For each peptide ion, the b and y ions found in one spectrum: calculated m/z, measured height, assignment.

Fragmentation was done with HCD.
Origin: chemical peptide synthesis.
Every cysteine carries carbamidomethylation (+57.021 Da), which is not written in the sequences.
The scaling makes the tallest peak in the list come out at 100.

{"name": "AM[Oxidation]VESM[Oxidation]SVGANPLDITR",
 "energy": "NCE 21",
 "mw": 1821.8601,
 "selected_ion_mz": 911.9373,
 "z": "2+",
 "mass": [956.516, 714.414, 828.457, 867.359, 1376.684, 1109.460, 1142.616, 802.901, 276.167, 447.191, 995.417, 1055.584, 504.278, 1505.726, 219.080, 899.495, 318.148, 389.251, 681.258, 1289.652, 175.119, 768.290, 1547.708, 924.380, 1604.795, 1319.597, 1434.624, 534.223, 688.846, 753.367, 1648.756, 617.362, 876.419],
 "intensity": [100, 54, 34, 32, 27, 24, 23, 22, 19, 17, 17, 17, 14, 14, 13, 13, 12, 12, 10, 10, 9, 9, 9, 7, 7, 6, 6, 5, 3, 3, 3, 2, 2],
 "ion": ["y9", "y6", "y7", "b8", "y13", "b11", "y11", "y15^2", "y2", "b4", "b10", "y10", "y4", "y14", "b2", "y8", "b3", "y3", "b6", "y12", "y1", "b7", "b15", "b9", "y15", "b13", "b14", "b5", "y13^2", "y14^2", "b16", "y5", "y16^2"]}

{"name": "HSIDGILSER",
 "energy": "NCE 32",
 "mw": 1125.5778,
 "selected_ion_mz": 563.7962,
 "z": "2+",
 "mass": [989.526, 225.098, 902.494, 674.383, 789.410, 175.119, 453.209, 504.278, 338.182, 391.194, 623.315, 617.362, 736.399, 510.231, 304.162],
 "intensity": [100, 71, 64, 58, 41, 17, 11, 9, 7, 5, 5, 3, 3, 2, 1],
 "ion": ["y9", "b2", "y8", "y6", "y7", "y1", "b4", "y4", "b3", "y3", "b6", "y5", "b7", "b5", "y2"]}

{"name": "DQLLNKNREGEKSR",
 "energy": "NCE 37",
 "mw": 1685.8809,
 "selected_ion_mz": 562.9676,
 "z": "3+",
 "mass": [244.093, 722.405, 609.321, 665.863, 175.119, 552.299, 519.289, 390.246, 488.252, 357.177, 705.353, 576.310, 431.230, 786.434, 262.151],
 "intensity": [100, 99, 78, 76, 37, 22, 21, 17, 16, 12, 10, 9, 7, 5, 4],
 "ion": ["b2", "y12^2", "y10^2", "y11^2", "y1", "y9^2", "y4", "y3", "y8^2", "b3", "y6", "y5", "y7^2", "y13^2", "y2"]}

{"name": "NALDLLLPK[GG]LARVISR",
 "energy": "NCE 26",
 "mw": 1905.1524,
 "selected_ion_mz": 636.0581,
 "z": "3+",
 "mass": [804.501, 861.043, 690.446, 633.904, 746.988, 577.362, 186.087, 299.171, 414.198, 527.282, 640.366, 753.451, 896.562],
 "intensity": [100, 72, 44, 32, 29, 26, 22, 19, 11, 7, 6, 3, 3],
 "ion": ["y13^2", "y14^2", "y11^2", "y10^2", "y12^2", "y9^2", "b2", "b3", "b4", "b5", "b6", "b7", "y15^2"]}

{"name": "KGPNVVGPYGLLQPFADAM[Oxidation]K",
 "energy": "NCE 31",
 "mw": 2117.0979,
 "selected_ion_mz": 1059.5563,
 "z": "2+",
 "mass": [1323.742, 795.371, 595.356, 1195.683, 1523.756, 294.148, 496.288, 1082.599, 147.113, 480.212, 1466.735, 652.378, 912.494, 969.515, 1622.825, 1206.619, 784.435, 1753.927, 995.509, 662.375, 551.249, 698.318, 1972.000],
 "intensity": [100, 82, 67, 39, 35, 33, 32, 28, 24, 22, 22, 18, 18, 18, 15, 14, 13, 13, 12, 11, 10, 9, 8],
 "ion": ["b13", "y7", "b6", "b12", "y14", "y2", "b5", "b11", "y1", "y4", "y13", "b7", "b9", "b10", "y15", "y11", "b15^2", "b17", "y19^2", "b13^2", "y5", "y6", "b19"]}

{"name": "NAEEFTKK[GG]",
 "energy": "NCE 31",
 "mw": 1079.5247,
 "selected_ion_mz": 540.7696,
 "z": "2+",
 "mass": [766.409, 895.452, 186.087, 637.367, 315.130, 490.298, 389.251, 444.173],
 "intensity": [100, 75, 61, 56, 49, 35, 19, 17],
 "ion": ["y5", "y6", "b2", "y4", "b3", "y3", "y2", "b4"]}

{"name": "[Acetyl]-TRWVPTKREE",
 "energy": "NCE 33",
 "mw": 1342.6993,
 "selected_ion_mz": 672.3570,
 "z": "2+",
 "mass": [759.400, 585.314, 300.167, 1044.547, 534.309, 598.830, 858.468, 783.415, 486.246, 911.510, 380.203, 433.204, 148.060, 561.299, 600.828],
 "intensity": [100, 56, 53, 43, 41, 40, 21, 15, 14, 14, 10, 10, 8, 8, 5],
 "ion": ["y6", "b4", "b2", "y8", "b8^2", "b9^2", "y7", "b6", "b3", "b7", "y6^2", "y3", "y1", "y4", "y9^2"]}

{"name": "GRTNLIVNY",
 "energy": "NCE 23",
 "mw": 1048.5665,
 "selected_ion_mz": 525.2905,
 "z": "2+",
 "mass": [754.457, 655.389, 296.124, 182.081, 868.500, 542.305, 395.193, 377.732, 328.198, 434.754, 508.277, 271.656, 429.220],
 "intensity": [100, 77, 65, 51, 32, 23, 20, 16, 15, 9, 4, 2, 1],
 "ion": ["b7", "b6", "y2", "y1", "b8", "b5", "y3", "b7^2", "b6^2", "b8^2", "y4", "b5^2", "b4"]}

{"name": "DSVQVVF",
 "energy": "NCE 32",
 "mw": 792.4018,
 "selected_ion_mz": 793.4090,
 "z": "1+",
 "mass": [430.193, 529.262, 302.135, 203.066, 265.155, 628.330, 166.086],
 "intensity": [100, 55, 53, 20, 10, 8, 6],
 "ion": ["b4", "b5", "b3", "b2", "y2", "b6", "y1"]}

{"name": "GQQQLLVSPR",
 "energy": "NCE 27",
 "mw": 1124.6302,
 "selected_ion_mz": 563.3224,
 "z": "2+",
 "mass": [359.204, 571.356, 458.272, 684.440, 812.499, 940.557, 186.087, 272.172, 314.146, 555.289, 470.782, 767.441, 668.373, 442.204, 175.119, 854.473],
 "intensity": [100, 65, 52, 45, 43, 42, 34, 21, 15, 15, 12, 10, 9, 8, 3, 2],
 "ion": ["y3", "y5", "y4", "y6", "y7", "y8", "b2", "y2", "b3", "b5", "y8^2", "b7", "b6", "b4", "y1", "b8"]}

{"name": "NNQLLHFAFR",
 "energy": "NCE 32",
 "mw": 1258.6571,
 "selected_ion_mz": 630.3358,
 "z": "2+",
 "mass": [677.352, 790.436, 903.520, 357.152, 540.293, 229.093, 393.224, 470.236, 1031.578, 175.119, 339.180, 573.314, 322.187, 720.379, 395.722, 452.264, 516.293, 583.320, 867.447, 938.484, 1145.621],
 "intensity": [100, 85, 58, 50, 49, 32, 22, 22, 22, 18, 13, 10, 9, 6, 5, 4, 4, 4, 3, 3, 1],
 "ion": ["y5", "y6", "y7", "b3", "y4", "b2", "y3", "b4", "y8", "y1", "y5^2", "y9^2", "y2", "b6", "y6^2", "y7^2", "y8^2", "b5", "b7", "b8", "y9"]}

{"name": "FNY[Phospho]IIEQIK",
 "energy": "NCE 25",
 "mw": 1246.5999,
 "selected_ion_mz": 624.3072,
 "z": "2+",
 "mass": [986.496, 630.382, 505.148, 743.466, 262.119, 517.298, 550.773, 618.232, 1100.539, 147.113, 388.255, 260.197, 731.316, 988.418, 860.359],
 "intensity": [100, 81, 77, 59, 58, 58, 46, 39, 28, 25, 19, 18, 15, 9, 8],
 "ion": ["y7", "y5", "b3", "y6", "b2", "y4", "y8^2", "b4", "y8", "y1", "y3", "y2", "b5", "b7", "b6"]}

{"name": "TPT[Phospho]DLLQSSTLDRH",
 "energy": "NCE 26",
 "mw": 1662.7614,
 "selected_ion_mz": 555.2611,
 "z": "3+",
 "mass": [815.401, 641.337, 540.289, 608.233, 728.369, 721.317, 427.205, 408.204, 199.108, 472.233, 642.831, 849.375, 364.688, 585.317, 528.775, 156.077, 321.172, 943.459, 270.648, 312.178, 495.149, 156.593, 754.853, 781.864, 380.122],
 "intensity": [100, 83, 67, 60, 58, 57, 42, 37, 33, 28, 27, 25, 22, 21, 19, 17, 17, 16, 15, 14, 14, 11, 10, 9, 5],
 "ion": ["y7", "y5", "y4", "b5", "y6", "b6", "y3", "y7^2", "b2", "y8^2", "y11^2", "b7", "y6^2", "y10^2", "y9^2", "y1", "y5^2", "y8", "y4^2", "y2", "b4", "y2^2", "b13^2", "y13^2", "b3"]}

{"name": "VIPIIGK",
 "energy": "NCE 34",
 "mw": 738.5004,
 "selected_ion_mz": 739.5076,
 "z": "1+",
 "mass": [527.355, 317.218, 423.297, 204.134, 310.213, 213.160, 147.113, 430.302, 536.381, 640.439, 593.402],
 "intensity": [100, 44, 14, 13, 12, 8, 4, 4, 3, 3, 2],
 "ion": ["y5", "y3", "b4", "y2", "b3", "b2", "y1", "y4", "b5", "y6", "b6"]}